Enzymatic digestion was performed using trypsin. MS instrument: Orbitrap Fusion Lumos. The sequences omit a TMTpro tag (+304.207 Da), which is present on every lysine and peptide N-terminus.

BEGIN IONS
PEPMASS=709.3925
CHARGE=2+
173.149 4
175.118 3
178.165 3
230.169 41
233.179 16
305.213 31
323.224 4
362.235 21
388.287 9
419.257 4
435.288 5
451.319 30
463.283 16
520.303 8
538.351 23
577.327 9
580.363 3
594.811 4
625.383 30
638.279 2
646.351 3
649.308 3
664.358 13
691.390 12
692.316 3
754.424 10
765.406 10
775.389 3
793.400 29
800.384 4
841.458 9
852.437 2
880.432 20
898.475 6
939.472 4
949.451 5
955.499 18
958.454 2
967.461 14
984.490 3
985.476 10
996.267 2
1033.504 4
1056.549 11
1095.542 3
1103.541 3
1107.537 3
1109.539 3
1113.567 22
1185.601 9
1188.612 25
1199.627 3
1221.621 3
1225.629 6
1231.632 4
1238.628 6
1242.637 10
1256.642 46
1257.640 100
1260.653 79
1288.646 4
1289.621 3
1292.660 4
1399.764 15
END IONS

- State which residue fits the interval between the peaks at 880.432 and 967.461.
  Delta = 87.029; match: serine (S) (residue mass 87.032).

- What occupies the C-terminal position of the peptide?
  K, lysine.

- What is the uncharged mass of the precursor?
  Applying (m/z − 1.00728) × 2 yields 1416.770 Da.

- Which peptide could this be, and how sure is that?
  1) GTGGSESSK	99%

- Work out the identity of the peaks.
  451.319 (y1 +K) | 538.351 (y2 +S) | 625.383 (y3 +S) | 754.424 (y4 +E) | 841.458 (y5 +S) | 898.475 (y6 +G) | 955.499 (y7 +G) | 1056.549 (y8 +T) | 362.235 (b1 +G) | 463.283 (b2 +T) | 520.303 (b3 +G) | 577.327 (b4 +G) | 664.358 (b5 +S) | 793.400 (b6 +E) | 880.432 (b7 +S) | 967.461 (b8 +S) | 646.351 (b5-H2O) | 775.389 (b6-H2O) | 949.451 (b8-H2O) | 435.288 (a2) | 765.406 (a6) | 852.437 (a7) | 939.472 (a8) | 305.213 (tag ion)

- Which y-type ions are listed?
  y1, y2, y3, y4, y5, y6, y7 and y8.

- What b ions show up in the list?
  b1, b2, b3, b4, b5, b6, b7 and b8.